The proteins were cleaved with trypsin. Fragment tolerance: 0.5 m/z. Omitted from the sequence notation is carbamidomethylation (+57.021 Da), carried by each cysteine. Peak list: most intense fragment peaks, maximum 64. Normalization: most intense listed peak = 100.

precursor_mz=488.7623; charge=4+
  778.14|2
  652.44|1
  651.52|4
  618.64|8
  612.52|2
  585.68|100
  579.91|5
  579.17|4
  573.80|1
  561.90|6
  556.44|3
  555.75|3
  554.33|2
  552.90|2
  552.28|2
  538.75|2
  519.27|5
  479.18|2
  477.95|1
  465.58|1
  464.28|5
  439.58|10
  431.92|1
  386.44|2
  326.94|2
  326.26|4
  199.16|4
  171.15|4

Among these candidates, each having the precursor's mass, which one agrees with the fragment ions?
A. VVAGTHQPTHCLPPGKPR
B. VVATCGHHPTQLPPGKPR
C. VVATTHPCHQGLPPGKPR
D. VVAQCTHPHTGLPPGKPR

D fits best. How many b and y ions does each candidate match? 8 for A, 8 for B, 7 for C and 13 for D.

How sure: very strong, 99%
Fragment assignments: 326.26 = y6^2+, 579.17 = y11^2+, 778.14 = y14^2+, 519.27 = y14^3+, 561.90 = y15^3+, 585.68 = y16^3+, 618.64 = y17^3+, 199.16 = b2, 439.58 = y4-H2O, 171.15 = a2